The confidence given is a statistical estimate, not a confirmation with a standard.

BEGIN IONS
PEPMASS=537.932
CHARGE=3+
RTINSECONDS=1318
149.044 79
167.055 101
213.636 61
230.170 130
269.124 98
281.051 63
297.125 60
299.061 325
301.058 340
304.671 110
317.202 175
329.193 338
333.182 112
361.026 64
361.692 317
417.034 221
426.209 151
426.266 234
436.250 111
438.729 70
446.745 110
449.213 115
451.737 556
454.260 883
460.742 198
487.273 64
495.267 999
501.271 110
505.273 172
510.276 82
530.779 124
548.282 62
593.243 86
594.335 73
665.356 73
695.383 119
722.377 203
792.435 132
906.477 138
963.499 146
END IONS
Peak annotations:
intact tag	230.170
int(PGGG)	269.124
y5^2+	297.125
b4^2+	304.671
b1	317.202
y3	329.193
b5^2+	333.182
b6^2+	361.692
a2	426.266
b2-H2O	436.250
b8-H2O^2+	451.737
b2	454.260
b8^2+	460.742
y5-H3PO4	495.267
b9-H2O^2+	501.271
precursor-H3PO4^3+	505.273
b9^2+	510.276
y12-H3PO4^2+	530.779
y5	593.243
y6-H3PO4	594.335
b5	665.356
y7-H3PO4	695.383
b6	722.377
y8-H3PO4	792.435
y10-H3PO4	906.477
y11-H3PO4	963.499
Peptide candidates:
1. [TMT6plex]-SHPGGGPTVPS[Phospho]PGR (confidence 99%)
Modifications: a TMT 6/10/11-plex tag on the N-terminus and phosphorylation on S11
Backbone bonds with an ion: 8 of 13
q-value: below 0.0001
Protein match: Tensin-1 (Tns1, E9Q0S6)
Location: 636-649
Species: Mus musculus
Order not shown by the fragments: P3-G4, P7-T8, P10-S11, P12-R14

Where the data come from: The sample comes from Mus musculus. Protease: trypsin. Instrument for these spectra: Orbitrap Fusion Lumos.